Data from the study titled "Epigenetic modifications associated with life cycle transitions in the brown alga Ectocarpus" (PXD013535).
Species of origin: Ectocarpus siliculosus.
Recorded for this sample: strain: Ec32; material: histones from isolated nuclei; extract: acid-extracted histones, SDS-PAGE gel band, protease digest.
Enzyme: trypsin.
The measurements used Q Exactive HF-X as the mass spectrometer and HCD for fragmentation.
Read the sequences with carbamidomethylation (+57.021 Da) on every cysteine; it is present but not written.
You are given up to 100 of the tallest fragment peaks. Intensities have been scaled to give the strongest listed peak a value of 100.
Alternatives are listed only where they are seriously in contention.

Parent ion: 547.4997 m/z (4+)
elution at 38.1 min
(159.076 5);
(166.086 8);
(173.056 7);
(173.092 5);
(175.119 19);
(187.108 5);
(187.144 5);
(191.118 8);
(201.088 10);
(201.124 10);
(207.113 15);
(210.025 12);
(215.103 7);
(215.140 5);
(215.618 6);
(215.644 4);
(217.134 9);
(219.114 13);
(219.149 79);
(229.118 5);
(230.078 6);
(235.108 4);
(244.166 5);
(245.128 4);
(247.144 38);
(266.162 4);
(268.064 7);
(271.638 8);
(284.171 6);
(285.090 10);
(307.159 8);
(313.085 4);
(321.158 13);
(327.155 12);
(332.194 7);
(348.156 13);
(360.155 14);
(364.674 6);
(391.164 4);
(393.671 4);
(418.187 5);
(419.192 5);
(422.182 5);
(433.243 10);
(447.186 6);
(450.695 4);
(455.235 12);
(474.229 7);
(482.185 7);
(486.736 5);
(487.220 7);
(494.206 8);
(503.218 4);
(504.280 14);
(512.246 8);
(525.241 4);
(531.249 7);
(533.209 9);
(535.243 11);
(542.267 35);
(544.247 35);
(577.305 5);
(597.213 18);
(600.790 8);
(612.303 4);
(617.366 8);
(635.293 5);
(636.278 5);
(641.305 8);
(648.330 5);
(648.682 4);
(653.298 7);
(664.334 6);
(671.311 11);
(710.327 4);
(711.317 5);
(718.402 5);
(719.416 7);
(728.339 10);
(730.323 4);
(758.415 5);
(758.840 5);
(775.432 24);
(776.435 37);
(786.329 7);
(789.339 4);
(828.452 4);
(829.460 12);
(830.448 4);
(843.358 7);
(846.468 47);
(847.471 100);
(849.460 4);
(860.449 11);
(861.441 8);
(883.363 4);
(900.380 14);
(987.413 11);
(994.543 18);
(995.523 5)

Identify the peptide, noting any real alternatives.
KM(+15.99)DIHSPFDLSGGDESGNHK
Est. probability: 99%
Not ruled out: none

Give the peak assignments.
230.078 is int(GGD) | 266.162 is y2-18 | 271.638 is y5^2+ | 284.171 is y2 | 321.158 is b5^2+ | 327.155 is y6-18^2+ | 360.155 is int(PFD) | 364.674 is b6^2+ | 391.164 is b3 | 393.671 is y7^2+ | 422.182 is y8^2+ | 447.186 is int(SPFD) | 450.695 is y9^2+ | 455.235 is y4 | 486.736 is b8^2+ | 487.220 is y14^3+ | 494.206 is y10^2+ | 525.241 is y5-17 | 535.243 is b9-18^2+ | 542.267 is y5 | 544.247 is b9^2+ | 577.305 is b5-64 | 600.790 is b10^2+ | 635.293 is b11-18^2+ | 641.305 is b5 | 653.298 is y6-18 | 671.311 is y6 | 710.327 is b6-18 | 711.317 is b6-17 | 728.339 is b6 | 730.323 is y14^2+ | 758.840 is b14^2+ | 786.329 is y7 | 843.358 is y8 | 900.380 is y9 | 987.413 is y10
Another precursor seems to contribute: VFAGTIATGQK/2 at m/z 546.81, with 247.144 is b2 | 332.194 is y3 | 433.243 is y4 | 504.280 is y5 | 775.432 is y8 | 846.468 is y9